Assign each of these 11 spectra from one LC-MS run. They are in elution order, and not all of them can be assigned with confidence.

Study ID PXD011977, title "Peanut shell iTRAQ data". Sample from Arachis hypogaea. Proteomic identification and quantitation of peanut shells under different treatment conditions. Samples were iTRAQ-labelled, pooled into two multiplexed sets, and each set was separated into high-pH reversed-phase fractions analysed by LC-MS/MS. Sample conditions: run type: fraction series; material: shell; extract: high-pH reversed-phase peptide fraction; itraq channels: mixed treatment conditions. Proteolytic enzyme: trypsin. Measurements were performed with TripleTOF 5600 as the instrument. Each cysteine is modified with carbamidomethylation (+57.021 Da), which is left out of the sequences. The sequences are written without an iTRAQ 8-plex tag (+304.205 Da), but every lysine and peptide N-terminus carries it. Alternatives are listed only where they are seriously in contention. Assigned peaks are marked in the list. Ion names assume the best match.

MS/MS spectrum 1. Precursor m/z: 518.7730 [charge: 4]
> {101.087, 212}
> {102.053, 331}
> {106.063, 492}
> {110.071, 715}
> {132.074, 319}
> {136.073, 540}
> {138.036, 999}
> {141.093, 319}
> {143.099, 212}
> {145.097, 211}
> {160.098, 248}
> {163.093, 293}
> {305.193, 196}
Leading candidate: no peptide assigned

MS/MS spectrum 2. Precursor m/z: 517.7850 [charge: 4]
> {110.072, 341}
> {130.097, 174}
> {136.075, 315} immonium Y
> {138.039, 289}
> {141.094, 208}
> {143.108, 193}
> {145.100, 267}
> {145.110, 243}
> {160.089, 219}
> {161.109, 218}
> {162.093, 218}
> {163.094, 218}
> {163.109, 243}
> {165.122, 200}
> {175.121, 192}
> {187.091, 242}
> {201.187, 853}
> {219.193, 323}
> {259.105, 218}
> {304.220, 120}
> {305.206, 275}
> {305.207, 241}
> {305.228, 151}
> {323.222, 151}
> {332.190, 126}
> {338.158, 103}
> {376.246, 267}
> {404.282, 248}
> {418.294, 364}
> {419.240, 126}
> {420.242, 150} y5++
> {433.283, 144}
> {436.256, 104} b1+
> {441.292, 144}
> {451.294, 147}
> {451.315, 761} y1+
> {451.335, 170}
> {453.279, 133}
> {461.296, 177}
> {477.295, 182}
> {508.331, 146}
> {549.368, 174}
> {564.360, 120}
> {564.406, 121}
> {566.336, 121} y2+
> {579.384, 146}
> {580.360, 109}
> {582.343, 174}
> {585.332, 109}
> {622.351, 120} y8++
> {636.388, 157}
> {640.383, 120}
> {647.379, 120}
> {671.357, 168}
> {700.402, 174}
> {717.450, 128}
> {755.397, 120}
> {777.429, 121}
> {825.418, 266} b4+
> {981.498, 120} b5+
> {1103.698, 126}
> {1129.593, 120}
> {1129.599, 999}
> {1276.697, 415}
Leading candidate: MPEYRTFSVSDK
Certainty: uncertain
Other contenders: none in contention

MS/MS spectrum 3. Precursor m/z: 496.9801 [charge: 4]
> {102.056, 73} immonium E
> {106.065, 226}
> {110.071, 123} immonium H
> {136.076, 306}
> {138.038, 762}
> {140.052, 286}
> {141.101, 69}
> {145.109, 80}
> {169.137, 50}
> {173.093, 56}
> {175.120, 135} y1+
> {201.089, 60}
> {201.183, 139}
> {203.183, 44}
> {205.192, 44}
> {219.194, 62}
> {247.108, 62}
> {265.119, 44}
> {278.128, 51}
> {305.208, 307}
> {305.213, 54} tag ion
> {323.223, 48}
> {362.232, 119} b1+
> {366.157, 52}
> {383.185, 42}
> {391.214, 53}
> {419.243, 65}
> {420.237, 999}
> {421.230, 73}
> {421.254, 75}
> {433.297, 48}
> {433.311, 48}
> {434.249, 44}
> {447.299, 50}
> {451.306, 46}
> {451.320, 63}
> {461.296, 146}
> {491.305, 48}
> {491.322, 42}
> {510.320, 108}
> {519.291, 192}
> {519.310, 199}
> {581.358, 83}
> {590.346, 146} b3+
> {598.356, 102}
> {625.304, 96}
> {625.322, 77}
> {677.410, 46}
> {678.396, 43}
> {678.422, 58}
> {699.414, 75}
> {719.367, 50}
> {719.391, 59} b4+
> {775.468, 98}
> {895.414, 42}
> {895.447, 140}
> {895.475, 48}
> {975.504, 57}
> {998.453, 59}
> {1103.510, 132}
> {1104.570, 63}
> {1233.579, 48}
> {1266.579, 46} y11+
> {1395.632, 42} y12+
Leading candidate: GIDEDHPSLNPDSER
Certainty: outside chance
Other contenders: none in contention

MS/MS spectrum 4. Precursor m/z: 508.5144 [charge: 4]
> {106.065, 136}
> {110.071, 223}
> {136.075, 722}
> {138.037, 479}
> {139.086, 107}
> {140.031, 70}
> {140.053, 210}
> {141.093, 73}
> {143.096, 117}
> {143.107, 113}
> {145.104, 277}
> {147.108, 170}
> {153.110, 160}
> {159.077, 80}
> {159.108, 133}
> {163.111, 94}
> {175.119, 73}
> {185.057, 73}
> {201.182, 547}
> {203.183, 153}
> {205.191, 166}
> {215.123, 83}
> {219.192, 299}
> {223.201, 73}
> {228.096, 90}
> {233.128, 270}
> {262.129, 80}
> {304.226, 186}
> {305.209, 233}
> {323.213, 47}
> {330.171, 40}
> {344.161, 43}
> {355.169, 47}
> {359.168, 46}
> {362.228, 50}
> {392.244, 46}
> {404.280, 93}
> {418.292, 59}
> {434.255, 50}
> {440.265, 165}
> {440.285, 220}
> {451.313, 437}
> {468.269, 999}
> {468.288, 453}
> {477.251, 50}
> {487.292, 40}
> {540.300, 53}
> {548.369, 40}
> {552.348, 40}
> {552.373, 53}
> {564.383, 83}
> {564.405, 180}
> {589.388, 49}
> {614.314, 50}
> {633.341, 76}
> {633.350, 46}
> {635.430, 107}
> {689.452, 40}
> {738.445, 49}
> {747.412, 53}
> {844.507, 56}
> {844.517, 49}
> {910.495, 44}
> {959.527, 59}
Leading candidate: not identified

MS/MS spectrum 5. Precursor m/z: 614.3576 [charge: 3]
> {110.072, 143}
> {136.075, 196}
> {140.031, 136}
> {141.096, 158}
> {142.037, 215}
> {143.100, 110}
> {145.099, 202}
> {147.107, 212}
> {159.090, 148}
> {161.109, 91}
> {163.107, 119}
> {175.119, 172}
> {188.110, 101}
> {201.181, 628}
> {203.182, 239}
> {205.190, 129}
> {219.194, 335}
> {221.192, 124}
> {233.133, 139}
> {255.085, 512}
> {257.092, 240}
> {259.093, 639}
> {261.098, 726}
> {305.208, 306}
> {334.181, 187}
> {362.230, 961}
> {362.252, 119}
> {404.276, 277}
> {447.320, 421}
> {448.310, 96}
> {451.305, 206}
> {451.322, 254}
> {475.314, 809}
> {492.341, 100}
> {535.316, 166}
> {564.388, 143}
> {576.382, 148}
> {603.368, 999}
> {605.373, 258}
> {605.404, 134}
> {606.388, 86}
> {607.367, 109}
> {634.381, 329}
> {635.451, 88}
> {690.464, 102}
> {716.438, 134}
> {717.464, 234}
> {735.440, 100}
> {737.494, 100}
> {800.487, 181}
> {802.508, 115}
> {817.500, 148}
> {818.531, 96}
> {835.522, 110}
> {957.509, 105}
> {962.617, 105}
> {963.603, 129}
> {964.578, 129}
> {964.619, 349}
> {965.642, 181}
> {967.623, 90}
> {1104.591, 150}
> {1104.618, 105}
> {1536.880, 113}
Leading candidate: no reliable match

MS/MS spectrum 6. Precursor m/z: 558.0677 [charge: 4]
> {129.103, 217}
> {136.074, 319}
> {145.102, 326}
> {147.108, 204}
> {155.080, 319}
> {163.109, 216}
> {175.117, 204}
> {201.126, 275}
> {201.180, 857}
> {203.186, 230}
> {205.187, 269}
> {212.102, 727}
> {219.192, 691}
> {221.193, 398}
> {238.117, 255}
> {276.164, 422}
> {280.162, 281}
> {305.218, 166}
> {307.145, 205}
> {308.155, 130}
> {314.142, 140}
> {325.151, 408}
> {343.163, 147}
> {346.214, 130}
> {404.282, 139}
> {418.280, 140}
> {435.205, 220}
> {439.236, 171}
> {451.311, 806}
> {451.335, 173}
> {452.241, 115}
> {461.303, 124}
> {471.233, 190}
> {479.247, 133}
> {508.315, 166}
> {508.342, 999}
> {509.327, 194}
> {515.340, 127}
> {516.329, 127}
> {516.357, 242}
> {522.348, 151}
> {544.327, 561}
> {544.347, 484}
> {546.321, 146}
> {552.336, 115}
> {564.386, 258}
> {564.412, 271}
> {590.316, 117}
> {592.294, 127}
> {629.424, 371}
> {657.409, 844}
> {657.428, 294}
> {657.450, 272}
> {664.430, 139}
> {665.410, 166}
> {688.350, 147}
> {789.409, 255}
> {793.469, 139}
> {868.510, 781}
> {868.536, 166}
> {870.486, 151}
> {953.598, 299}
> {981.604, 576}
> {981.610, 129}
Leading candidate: none found

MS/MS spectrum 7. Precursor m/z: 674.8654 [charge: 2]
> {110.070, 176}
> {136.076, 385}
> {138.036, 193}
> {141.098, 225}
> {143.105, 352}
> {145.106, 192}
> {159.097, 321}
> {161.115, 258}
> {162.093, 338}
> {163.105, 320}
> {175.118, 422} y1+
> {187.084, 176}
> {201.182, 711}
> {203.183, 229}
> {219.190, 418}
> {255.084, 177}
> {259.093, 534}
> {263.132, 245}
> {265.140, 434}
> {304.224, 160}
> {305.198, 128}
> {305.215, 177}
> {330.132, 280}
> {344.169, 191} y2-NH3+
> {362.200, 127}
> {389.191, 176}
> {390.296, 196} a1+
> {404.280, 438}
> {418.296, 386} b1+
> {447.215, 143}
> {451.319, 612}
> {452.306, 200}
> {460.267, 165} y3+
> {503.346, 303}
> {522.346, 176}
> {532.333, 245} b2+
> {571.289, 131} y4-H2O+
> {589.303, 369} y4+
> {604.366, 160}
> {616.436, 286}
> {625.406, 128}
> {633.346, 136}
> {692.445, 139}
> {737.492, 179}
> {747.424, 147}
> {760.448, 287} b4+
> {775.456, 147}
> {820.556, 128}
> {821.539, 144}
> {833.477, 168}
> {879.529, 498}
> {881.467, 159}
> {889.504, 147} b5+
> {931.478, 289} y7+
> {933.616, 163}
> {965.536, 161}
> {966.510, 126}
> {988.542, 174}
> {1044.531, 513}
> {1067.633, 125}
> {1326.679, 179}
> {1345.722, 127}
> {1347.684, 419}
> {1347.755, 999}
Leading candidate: LNLDEVWR
Certainty: uncertain
Other contenders: none in contention

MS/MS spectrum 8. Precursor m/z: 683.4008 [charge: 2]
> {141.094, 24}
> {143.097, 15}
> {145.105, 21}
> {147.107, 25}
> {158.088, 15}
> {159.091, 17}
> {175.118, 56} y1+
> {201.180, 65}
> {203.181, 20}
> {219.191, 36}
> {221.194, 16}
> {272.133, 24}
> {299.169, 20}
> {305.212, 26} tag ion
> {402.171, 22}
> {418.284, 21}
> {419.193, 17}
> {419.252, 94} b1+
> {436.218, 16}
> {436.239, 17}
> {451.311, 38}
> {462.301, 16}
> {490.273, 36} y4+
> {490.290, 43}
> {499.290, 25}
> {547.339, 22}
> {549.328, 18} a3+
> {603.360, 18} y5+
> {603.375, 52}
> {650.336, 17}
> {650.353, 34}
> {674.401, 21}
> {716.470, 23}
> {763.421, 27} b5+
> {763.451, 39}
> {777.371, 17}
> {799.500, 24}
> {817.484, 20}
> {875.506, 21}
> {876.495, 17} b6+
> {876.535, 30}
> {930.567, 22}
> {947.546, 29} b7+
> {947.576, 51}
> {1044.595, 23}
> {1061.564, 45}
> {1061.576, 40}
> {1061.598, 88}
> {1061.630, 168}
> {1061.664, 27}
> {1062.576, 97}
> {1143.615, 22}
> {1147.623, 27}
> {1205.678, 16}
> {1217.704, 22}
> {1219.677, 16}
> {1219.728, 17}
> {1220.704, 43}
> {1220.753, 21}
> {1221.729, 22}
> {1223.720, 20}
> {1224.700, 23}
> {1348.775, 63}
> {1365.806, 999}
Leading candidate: NTGSVLAIMR
Certainty: favoured
Other contenders: none in contention

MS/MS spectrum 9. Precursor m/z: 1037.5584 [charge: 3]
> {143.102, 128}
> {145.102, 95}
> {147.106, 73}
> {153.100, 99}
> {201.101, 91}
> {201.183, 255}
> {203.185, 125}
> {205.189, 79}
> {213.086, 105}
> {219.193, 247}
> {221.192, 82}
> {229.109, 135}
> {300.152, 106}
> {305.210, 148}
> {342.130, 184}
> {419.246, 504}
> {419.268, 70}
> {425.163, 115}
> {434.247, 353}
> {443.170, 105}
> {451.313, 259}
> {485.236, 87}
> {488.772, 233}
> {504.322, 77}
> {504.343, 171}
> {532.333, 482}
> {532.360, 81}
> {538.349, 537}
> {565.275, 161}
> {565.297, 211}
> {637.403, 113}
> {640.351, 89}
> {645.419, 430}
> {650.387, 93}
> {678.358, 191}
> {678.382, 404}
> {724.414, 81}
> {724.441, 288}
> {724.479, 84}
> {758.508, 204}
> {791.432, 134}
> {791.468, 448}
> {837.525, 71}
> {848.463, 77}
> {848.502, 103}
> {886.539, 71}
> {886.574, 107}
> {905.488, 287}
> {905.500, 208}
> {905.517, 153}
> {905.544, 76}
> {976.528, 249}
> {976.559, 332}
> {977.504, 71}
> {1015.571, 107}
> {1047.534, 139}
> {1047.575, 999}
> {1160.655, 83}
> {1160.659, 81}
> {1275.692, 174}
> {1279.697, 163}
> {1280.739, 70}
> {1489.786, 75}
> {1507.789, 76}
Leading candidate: unassigned

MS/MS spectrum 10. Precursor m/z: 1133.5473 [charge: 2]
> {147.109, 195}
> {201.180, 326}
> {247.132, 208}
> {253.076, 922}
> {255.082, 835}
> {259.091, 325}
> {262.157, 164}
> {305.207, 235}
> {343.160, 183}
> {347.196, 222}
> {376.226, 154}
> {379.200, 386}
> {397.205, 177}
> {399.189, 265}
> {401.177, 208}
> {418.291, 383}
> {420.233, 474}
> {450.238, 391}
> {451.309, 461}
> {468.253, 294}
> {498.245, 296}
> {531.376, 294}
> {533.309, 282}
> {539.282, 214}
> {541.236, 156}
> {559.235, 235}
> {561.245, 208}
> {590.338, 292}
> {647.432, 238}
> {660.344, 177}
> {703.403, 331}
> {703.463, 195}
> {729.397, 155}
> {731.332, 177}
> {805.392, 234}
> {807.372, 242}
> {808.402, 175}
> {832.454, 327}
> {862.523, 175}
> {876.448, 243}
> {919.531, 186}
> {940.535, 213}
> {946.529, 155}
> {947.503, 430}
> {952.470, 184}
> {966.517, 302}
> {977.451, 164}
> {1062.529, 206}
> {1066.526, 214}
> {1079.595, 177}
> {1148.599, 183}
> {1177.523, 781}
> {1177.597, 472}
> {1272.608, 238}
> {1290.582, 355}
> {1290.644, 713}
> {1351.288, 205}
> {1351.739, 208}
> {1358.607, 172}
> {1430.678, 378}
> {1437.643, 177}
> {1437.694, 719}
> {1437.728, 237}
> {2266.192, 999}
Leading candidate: unassigned

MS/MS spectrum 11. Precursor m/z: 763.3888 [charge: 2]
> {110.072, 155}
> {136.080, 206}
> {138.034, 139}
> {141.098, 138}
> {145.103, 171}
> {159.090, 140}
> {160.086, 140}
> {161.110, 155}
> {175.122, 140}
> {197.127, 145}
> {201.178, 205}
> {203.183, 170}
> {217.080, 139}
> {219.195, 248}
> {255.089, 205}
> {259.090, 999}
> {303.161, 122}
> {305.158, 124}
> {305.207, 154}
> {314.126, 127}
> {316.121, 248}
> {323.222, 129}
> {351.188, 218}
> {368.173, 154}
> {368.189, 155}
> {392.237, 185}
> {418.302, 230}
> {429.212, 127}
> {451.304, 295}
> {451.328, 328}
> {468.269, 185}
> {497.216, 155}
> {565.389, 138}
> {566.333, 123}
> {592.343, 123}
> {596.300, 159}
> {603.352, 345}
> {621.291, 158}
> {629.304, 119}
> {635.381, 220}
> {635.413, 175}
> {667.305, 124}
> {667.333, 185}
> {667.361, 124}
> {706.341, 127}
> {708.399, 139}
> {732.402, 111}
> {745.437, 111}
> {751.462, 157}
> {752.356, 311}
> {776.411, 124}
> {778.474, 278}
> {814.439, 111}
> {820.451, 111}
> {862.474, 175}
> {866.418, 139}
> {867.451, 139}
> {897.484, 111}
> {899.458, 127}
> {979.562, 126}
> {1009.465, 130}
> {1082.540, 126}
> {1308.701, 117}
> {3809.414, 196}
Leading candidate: no confident match